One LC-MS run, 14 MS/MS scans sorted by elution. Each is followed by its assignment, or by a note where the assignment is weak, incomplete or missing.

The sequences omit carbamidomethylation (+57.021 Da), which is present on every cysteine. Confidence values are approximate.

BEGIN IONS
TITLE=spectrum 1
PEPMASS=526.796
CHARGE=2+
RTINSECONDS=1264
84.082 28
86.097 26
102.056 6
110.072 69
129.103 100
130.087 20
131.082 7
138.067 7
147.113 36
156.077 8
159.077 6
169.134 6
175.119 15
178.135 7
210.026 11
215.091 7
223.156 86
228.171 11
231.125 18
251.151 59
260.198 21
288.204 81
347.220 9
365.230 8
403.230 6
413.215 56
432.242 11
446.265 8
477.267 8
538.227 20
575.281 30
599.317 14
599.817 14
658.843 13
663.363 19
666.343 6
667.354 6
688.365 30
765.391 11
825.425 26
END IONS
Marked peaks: 175.119 y1, 288.204 y2, 403.230 y3, 575.281 y5, 688.365 y6, 825.425 y7, 413.215 y7^2, 477.267 y8^2, 228.171 b2, 365.230 b3, 765.391 b7, 347.220 b3-H2O, 223.156 internal HI-CO, 251.151 internal HI, 84.082 imm. K-NH3, 86.097 imm. L/I, 110.072 imm. H
Sequence: VKHIGDDIR, confident
Calculated mass: 1051.5774 Da
Measured neutral mass: 1051.577 Da

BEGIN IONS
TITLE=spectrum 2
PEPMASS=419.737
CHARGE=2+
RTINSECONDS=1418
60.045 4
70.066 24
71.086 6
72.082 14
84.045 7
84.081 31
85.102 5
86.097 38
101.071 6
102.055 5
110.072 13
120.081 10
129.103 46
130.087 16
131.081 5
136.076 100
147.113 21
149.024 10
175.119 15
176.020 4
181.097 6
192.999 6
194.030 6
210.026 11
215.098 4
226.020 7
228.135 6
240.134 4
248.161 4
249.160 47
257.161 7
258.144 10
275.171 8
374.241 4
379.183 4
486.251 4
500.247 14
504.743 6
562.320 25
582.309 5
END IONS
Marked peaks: 147.113 y1, 275.171 y2, 374.241 y3, 562.320 y5, 129.103 y1-H2O, 130.087 y1-NH3, 257.161 y2-H2O, 258.144 y2-NH3, 249.160 a2, 228.135 internal VQ, 60.045 imm. S, 72.082 imm. V, 84.045 imm. Q-NH3, 84.081 imm. K-NH3, 86.097 imm. L/I, 101.071 imm. Q, 136.076 imm. Y
Sequence: YISTVQK, fairly confident
Calculated mass: 837.4596 Da
Measured neutral mass: 837.459 Da

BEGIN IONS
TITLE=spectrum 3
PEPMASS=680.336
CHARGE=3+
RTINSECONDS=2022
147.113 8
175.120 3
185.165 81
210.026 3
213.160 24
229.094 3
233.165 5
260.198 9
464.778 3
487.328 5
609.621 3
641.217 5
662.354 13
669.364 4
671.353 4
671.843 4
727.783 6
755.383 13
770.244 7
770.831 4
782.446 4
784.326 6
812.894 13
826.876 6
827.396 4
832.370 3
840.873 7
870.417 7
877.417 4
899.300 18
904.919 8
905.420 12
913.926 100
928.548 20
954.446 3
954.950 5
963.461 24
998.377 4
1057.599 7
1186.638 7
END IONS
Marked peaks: 147.113 y1, 260.198 y2, 487.328 y4, 928.548 y8, 464.778 y8^2, 1057.599 y9, 1186.638 y10, 662.354 y11^2, 755.383 y13^2, 812.894 y14^2, 870.417 y15^2, 913.926 y16^2, 609.621 y16^3, 963.461 y17^2, 213.160 b2, 904.919 y16-H2O^2, 905.420 y16-NH3^2, 954.950 y17-NH3^2, 185.165 a2
Sequence: IVSDDGEHEEPSKENILK, confident
Calculated mass: 2037.9855 Da
Measured neutral mass: 2037.986 Da

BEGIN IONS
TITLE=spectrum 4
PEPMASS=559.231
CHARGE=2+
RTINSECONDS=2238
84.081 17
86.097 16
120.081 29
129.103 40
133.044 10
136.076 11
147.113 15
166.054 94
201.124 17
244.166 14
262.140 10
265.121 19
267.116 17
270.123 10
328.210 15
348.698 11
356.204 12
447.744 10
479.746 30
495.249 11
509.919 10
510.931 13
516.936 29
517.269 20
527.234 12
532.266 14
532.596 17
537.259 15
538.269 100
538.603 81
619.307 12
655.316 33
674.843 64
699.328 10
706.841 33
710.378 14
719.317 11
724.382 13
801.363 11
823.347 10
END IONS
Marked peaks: 147.113 y1, 262.140 y2, 823.347 y7, 129.103 y1-H2O, 267.116 a2, 527.234 precursor-CH4SO^2, 84.081 imm. K-NH3, 86.097 imm. L/I, 120.081 imm. F
Sequence: M[Oxidation]FDAIM[Oxidation]DDK, fairly confident
Calculated mass: 1116.4467 Da
Measured neutral mass: 1116.447 Da

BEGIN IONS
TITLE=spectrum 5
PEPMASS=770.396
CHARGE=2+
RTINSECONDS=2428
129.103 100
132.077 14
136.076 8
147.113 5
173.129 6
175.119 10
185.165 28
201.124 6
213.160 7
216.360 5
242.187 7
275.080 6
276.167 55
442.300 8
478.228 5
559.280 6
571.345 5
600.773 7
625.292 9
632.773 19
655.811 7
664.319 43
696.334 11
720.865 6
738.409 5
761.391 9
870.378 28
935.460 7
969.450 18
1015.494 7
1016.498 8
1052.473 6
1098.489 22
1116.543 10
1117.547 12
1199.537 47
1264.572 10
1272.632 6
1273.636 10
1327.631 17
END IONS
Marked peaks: 175.119 y1, 276.167 y2, 870.378 y7, 969.450 y8, 1098.489 y9, 1199.537 y10, 1327.631 y11, 664.319 y11^2, 720.865 y12^2, 213.160 b2, 442.300 b4, 571.345 b5, 655.811 y11-NH3^2, 185.165 a2, 761.391 precursor-H2O^2, 242.187 internal IK
Sequence: VIKTEVCAFSD[Methyl]TR, fairly confident
Calculated mass: 1538.7763 Da
Measured neutral mass: 1538.777 Da

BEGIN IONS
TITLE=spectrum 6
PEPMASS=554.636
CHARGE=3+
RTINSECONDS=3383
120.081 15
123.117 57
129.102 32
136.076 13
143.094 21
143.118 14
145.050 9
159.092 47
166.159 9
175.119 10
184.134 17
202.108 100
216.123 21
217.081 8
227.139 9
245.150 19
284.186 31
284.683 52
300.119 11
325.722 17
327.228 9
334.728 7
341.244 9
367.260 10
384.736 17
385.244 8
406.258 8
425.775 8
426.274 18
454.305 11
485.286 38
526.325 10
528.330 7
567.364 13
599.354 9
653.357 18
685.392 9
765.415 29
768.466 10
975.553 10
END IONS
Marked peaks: 175.119 y1, 765.415 y6, 653.357 y11^2, 143.118 a2, 159.092 imm. W
Sequence: AVWPSDLKPVAWHR, tentative
Measured neutral mass: 1660.886 Da

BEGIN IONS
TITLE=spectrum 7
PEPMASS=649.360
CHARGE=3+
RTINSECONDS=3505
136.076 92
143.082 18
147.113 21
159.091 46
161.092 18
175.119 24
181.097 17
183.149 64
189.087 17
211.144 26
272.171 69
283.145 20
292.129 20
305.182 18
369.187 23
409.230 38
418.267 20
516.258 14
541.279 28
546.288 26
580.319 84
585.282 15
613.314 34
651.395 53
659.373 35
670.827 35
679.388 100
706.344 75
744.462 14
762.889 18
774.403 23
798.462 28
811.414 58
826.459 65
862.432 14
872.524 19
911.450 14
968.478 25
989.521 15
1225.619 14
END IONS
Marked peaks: 147.113 y1, 305.182 y3, 418.267 y4, 744.462 y7, 872.524 y9, 189.087 b2, 161.092 a2
Sequence: STPVKEIATM[Oxidation]GANLVIASK, fairly confident
Calculated mass: 1945.0554 Da
Measured neutral mass: 1945.058 Da

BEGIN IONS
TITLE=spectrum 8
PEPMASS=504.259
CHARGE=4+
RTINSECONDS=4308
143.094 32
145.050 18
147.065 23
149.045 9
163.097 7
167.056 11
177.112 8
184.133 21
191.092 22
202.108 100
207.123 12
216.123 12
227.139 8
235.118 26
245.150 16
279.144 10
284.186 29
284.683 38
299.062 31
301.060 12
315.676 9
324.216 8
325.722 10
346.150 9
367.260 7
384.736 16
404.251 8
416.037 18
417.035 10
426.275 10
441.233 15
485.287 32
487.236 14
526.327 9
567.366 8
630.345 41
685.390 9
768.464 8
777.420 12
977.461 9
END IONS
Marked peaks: 404.251 y3, 630.345 y5, 315.676 y5^2, 777.420 y6, 977.461 b9
Sequence: LGDVKDFDSLFFPEKEK, fairly confident
Calculated mass: 2013.0095 Da
Measured neutral mass: 2013.007 Da

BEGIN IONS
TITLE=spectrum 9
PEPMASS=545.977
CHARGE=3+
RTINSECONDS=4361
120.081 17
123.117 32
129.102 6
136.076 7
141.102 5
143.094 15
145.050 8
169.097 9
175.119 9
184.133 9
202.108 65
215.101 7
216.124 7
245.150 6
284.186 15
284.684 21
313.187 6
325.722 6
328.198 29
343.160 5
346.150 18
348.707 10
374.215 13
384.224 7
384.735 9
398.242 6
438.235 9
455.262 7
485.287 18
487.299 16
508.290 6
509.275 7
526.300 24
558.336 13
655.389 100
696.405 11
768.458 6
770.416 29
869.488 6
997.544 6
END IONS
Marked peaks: 175.119 y1, 374.215 y3, 487.299 y4, 558.336 y5, 655.389 y6, 328.198 y6^2, 770.416 y7, 869.488 y8, 997.544 y10, 313.187 b3, 384.224 b4, 455.262 b5, 526.300 b6, 696.405 b8, 438.235 b5-NH3, 508.290 b6-H2O, 509.275 b6-NH3, 141.102 internal PA-CO, 169.097 internal PA, 215.101 internal VD, 343.160 internal GAVD
Sequence: QALAAAIGAVDPALAQR, confident
Calculated mass: 1634.9104 Da
Measured neutral mass: 1634.909 Da

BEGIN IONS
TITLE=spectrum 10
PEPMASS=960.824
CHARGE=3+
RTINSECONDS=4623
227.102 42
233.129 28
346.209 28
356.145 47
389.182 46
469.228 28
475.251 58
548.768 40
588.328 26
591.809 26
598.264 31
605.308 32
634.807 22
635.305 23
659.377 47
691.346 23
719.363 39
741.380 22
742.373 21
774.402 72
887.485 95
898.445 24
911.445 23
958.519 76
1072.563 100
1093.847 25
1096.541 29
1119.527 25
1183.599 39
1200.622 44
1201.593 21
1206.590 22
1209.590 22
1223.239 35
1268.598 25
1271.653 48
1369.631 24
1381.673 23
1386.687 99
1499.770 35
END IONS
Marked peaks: 346.209 y3, 475.251 y4, 588.328 y5, 659.377 y6, 774.402 y7, 887.485 y8, 958.519 y9, 1072.563 y10, 1200.622 y11, 1271.653 y12, 1386.687 y13, 1499.770 y14, 898.445 b8, 1268.598 b11, 634.807 b11^2, 1381.673 b12, 691.346 b12^2, 1183.599 y11-NH3, 591.809 y11-H2O^2, 741.380 y14-H2O^2, 227.102 internal PE, 356.145 internal PEE, 469.228 internal PEEI, 635.305 b11^2 13C
Sequence: ATPEEIEKNQQLIDAQNALDAIEQAK, confident
Calculated mass: 2879.4512 Da
Measured neutral mass: 2879.450 Da

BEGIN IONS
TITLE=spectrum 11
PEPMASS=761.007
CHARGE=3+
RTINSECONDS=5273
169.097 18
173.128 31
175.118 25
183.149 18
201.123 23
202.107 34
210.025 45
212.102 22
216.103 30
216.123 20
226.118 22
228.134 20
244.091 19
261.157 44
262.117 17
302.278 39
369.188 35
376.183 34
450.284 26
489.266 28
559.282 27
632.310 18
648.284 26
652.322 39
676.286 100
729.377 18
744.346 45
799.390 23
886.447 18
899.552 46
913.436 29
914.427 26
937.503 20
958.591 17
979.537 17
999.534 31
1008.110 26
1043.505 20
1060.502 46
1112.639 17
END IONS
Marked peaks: 261.157 y2, 376.183 y3, 489.266 y4, 652.322 y5, 799.390 y6, 913.436 y7, 1060.502 y8
Sequence: GTQDNEGYNELFNFYLDNK, fairly confident
Calculated mass: 2279.9971 Da
Measured neutral mass: 2279.999 Da

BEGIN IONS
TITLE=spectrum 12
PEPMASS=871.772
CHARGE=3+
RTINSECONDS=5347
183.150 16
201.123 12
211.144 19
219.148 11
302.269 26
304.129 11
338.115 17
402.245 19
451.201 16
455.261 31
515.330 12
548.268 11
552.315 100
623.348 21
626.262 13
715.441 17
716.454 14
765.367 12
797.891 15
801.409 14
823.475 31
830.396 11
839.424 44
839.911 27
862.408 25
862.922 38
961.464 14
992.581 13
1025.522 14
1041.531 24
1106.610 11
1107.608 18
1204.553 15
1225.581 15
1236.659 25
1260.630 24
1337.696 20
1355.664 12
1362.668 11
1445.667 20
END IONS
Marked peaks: 455.261 y4, 552.315 y5, 623.348 y6, 823.475 y8, 1225.581 b11
Sequence: NTIVHAIDTMESFSMLSIAPPPNK, tentative
Measured neutral mass: 2612.294 Da

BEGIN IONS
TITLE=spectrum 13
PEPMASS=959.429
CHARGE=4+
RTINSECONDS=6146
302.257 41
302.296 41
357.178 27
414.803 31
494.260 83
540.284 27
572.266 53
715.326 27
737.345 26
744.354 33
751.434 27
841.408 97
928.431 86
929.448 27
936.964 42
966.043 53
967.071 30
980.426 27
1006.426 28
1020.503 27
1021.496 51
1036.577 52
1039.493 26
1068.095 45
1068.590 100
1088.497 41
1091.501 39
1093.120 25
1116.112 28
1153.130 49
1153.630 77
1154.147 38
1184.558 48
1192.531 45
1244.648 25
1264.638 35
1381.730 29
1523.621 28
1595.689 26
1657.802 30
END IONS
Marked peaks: 494.260 y4, 744.354 y6, 841.408 y7, 928.431 y8, 1091.501 y9, 1192.531 y10, 715.326 b6-NH3, 357.178 internal IGAD
Sequence: QNWFGVIGADPELGGGMSNYFAESDTYSPYSPYSK, tentative
Measured neutral mass: 3833.687 Da

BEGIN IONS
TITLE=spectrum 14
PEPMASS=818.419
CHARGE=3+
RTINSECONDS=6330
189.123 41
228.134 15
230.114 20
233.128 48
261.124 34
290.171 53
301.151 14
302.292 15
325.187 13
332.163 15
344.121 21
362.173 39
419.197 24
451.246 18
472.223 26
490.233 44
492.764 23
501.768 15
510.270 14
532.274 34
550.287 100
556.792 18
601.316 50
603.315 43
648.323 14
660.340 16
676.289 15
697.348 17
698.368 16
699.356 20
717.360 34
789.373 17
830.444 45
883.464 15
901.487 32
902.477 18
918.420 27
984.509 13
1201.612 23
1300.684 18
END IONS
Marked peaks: 189.123 y2, 290.171 y3, 550.287 y5, 697.348 y6, 332.163 b3, 419.197 b4, 490.233 b5, 603.315 b6, 660.340 b7, 717.360 b8, 830.444 b9, 901.487 b10, 1300.684 b14, 532.274 y5-H2O, 472.223 b5-H2O, 699.356 b8-H2O, 883.464 b10-H2O, 984.509 b11-H2O, 228.134 internal LN, 230.114 internal TQ, 233.128 internal PY-CO, 261.124 internal PY, 301.151 internal ATQ, 344.121 internal NGGD, 362.173 internal PYT
Sequence: LAM[Oxidation]SAIGGIATQAVLNGGDFPYTGL, confident
Calculated mass: 2452.2308 Da
Measured neutral mass: 2452.235 Da

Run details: Biological source: Ectocarpus siliculosus. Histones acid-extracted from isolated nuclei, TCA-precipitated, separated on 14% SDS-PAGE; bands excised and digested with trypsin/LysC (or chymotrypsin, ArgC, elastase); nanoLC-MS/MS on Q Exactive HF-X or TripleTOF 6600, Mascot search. Sample conditions: strain: Ec32; material: histones from isolated nuclei; extract: acid-extracted histones, SDS-PAGE gel band, protease digest. The peptides come from proteins digested with trypsin. The peptide ions were fragmented by HCD; the mass spectrometer was Q Exactive HF-X.